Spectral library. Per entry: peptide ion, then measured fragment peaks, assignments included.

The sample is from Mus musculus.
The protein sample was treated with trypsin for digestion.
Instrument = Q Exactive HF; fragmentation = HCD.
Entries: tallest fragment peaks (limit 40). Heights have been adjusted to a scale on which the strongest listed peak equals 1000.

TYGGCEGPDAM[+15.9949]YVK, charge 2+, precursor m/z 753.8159
101.071[40],
102.055[44] (immonium E),
104.053[34] (immonium M),
129.102[69] (y1-H2O),
130.086[41] (y1-NH3),
136.076[150] (immonium Y),
147.113[126] (y1),
155.081[33] (internal-GP),
173.093[39],
193.097[48],
218.060[37] (internal-GGC),
237.123[1000] (a2),
265.118[178] (b2),
301.330[187],
322.139[56] (b3),
341.218[36],
347.103[45] (internal-GGCE),
409.246[46] (y3),
510.757[61],
541.338[46],
556.281[39] (y4),
563.320[36] (y5-CH4SO),
627.314[81] (y5),
702.542[33],
775.397[46] (y7-CH4SO),
832.415[124] (y8-CH4SO),
839.396[114] (y7),
852.424[64],
896.414[200] (y8),
961.464[34] (y9-CH4SO),
1020.509[128],
1025.468[50] (y9),
1090.438[34],
1108.464[36],
1121.499[61] (y11-CH4SO),
1128.462[53] (y10),
1166.641[40],
1178.517[229] (y12-CH4SO),
1185.495[40] (y11),
1242.507[290] (y12)
ID confidence: 0.99

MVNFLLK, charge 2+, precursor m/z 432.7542
102.968[36],
104.053[586] (immonium M),
110.071[41],
120.081[164] (immonium F),
129.102[210] (y1-H2O),
130.086[129] (y1-NH3),
136.076[52],
147.113[249] (y1),
158.100[402],
171.113[86],
199.107[44],
201.123[45],
203.121[1000] (a2),
204.133[53],
210.950[43],
214.118[87] (internal-VN),
217.136[41],
231.116[127] (b2),
234.123[87] (internal-NF-CO),
260.197[259] (y2),
261.159[42] (internal-FL),
262.118[225] (internal-NF),
284.171[36],
301.328[193],
317.219[80],
345.159[46] (b3),
347.207[47],
361.186[210] (internal-VNF),
373.280[123] (y3),
375.202[371] (internal-NFL),
474.270[63] (internal-VNFL),
488.287[55] (internal-NFLL),
520.350[89] (y4),
617.365[60] (y5-NH3),
634.392[453] (y5),
666.343[68],
702.470[42],
733.460[341] (y6),
743.436[38],
767.390[111]
ID confidence: 0.99

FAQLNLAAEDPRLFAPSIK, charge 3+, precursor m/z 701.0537
101.071[276] (immonium Q),
120.081[401] (immonium F),
129.102[87] (y1-H2O),
130.086[79] (y1-NH3),
147.113[186] (y1),
191.118[209] (a2),
197.129[38],
200.103[80] (internal-AQ),
200.139[69] (internal-LN-CO),
214.155[50] (internal-QL-CO),
219.113[170] (b2),
228.134[144] (internal-LN),
242.150[44] (internal-QL),
260.197[56] (y2),
299.172[52] (internal-NLA),
301.316[44],
339.165[89],
341.220[50] (internal-LNL),
347.171[248] (b3),
356.192[38] (internal-QLN),
444.281[161] (y4),
452.251[37],
514.816[1000] (y9++),
557.272[38] (b5-NH3),
585.350[64] (internal-PRLFA),
672.369[121] (y12++),
707.887[249] (y13++),
751.424[40],
764.430[110] (y14++),
769.433[63],
821.451[212] (y15++),
837.408[40],
854.519[40],
877.990[151] (y16++),
882.523[66],
933.506[45] (y17-NH3++),
942.026[37] (y17++),
1028.625[290] (y9),
1343.730[33] (y12),
1414.762[41] (y13)
ID confidence: 0.99